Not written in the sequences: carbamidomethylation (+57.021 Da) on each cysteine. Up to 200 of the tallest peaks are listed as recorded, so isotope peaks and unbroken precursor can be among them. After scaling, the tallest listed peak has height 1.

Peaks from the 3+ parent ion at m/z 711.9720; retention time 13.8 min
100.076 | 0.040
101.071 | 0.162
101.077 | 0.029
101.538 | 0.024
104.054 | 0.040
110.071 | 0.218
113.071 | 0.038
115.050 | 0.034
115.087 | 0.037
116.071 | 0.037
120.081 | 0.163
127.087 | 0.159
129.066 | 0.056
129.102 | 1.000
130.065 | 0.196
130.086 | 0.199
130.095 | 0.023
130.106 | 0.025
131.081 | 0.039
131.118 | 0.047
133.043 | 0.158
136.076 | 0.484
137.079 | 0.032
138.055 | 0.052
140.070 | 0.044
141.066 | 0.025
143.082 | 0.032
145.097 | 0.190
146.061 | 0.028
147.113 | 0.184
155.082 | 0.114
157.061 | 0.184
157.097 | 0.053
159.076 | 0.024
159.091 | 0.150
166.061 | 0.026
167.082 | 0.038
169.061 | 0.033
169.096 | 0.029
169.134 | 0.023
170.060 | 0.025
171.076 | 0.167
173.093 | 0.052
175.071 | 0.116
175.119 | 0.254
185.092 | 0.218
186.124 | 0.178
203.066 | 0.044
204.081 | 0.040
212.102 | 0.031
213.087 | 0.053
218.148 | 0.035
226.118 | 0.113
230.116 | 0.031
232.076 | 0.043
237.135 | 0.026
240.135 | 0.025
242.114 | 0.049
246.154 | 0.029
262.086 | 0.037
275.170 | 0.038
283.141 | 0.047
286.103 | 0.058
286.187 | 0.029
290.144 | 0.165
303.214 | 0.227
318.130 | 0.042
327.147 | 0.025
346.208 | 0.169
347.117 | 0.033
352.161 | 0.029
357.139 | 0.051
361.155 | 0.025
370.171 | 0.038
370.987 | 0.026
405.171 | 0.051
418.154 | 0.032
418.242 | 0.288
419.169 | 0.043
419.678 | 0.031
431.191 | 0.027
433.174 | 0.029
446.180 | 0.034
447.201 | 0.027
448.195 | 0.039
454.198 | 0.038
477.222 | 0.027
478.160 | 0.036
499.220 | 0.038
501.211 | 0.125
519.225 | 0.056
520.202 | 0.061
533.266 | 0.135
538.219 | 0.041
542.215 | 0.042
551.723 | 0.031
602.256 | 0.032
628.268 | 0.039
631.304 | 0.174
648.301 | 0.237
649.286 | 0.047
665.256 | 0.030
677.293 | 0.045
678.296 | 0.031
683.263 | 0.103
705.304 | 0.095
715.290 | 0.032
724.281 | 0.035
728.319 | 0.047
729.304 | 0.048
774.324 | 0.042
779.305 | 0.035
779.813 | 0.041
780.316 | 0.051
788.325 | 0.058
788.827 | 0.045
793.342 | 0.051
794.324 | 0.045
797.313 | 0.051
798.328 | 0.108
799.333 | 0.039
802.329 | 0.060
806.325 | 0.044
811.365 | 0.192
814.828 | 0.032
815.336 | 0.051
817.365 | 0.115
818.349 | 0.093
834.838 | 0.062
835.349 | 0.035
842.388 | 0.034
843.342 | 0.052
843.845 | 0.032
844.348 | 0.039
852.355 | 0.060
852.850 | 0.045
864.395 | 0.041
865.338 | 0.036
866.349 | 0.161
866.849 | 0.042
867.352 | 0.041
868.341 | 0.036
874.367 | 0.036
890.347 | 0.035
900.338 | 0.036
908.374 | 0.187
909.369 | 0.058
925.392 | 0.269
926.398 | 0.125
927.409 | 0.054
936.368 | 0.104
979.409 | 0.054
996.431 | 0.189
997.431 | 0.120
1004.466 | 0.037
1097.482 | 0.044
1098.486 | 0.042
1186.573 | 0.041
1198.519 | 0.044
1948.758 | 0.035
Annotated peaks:
y1 +K: 147.113
y2 +R: 303.214
y3 +D: 418.242
y4 +D: 533.266
y5 +D: 648.301
y6 +Y: 811.365
y7 +N: 925.392
y8 +A: 996.431
y9 +T: 1097.482
y10 +T: 1198.519
b2 +SD: 203.066
b5 +GKM: 519.225
b6 +W: 705.304
b7 +C: 865.338
b7++: 433.174
b8 +A: 936.368
y1-H2O: 129.102
y1-NH3: 130.086
y2-NH3: 286.187
y6-H2O: 793.342
y6-NH3: 794.324
y7-NH3: 908.374
y7-H2O++: 454.198
y8-NH3: 979.409
b4-H2O: 370.171
b5-H2O: 501.211
a2: 175.071
int. WCA: 418.154
int. MWC: 478.160
imm M: 104.054
imm C(cam): 133.043
imm Y: 136.076
imm W: 159.091
imm Y isotope: 137.079
y7-NH3 isotope: 909.369
y7 isotope: 926.398
y7 2nd isotope: 927.409
y8 isotope: 997.431
y9 isotope: 1098.486
Putative peptide: SDGKMWCATTANYDDDRK
Confidence: very strong
Matched intensity: 43%
Cleavages seen: 14 of 17
Organism: Homo sapiens
Stretches of unproven order: S1-D2, G3-M5

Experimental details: Taxonomy: Homo sapiens. The sample: material: cell culture supernatant; extract: secreted protein fraction; treatment: interleukin 1-beta; method: data-dependent LC-MS/MS, Q Exactive, label-free. Enzyme: trypsin. Tandem mass spectra were obtained by HCD.